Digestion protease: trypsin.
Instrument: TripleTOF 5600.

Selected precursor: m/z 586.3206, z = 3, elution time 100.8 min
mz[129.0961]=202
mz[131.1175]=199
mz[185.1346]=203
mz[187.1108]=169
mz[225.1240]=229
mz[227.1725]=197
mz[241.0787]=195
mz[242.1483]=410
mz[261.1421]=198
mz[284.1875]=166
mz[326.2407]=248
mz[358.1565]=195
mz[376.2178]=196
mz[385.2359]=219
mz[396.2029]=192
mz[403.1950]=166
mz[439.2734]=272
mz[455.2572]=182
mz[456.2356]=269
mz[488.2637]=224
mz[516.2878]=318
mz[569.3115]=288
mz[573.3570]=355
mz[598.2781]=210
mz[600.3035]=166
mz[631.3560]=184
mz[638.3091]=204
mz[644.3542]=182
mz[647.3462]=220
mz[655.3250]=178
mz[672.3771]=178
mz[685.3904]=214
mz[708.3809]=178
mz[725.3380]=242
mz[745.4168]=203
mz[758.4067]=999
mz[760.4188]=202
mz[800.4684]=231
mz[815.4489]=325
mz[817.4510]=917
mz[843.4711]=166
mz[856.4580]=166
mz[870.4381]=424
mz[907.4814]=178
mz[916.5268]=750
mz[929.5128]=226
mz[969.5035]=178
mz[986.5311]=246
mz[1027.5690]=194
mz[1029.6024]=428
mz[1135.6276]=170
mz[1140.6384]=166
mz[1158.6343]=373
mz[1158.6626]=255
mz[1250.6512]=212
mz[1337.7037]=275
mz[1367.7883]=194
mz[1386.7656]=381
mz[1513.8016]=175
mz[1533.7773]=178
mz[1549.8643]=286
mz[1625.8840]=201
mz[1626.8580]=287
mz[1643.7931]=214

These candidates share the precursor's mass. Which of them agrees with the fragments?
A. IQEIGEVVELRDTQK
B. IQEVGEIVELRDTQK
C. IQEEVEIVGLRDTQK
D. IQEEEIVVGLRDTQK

C, namely IQEEVEIVGLRDTQK.

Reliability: almost certain, 99%
Fragment matches: 225.12 is b2-17, 242.15 is b2, 376.22 is y3, 647.35 is y5, 758.41 is y13^2, 760.42 is y6, 817.45 is y7, 916.53 is y8, 1029.60 is y9, 1140.64 is y10-18, 1158.63 is y10, 1386.77 is y12, 1626.86 is y14-17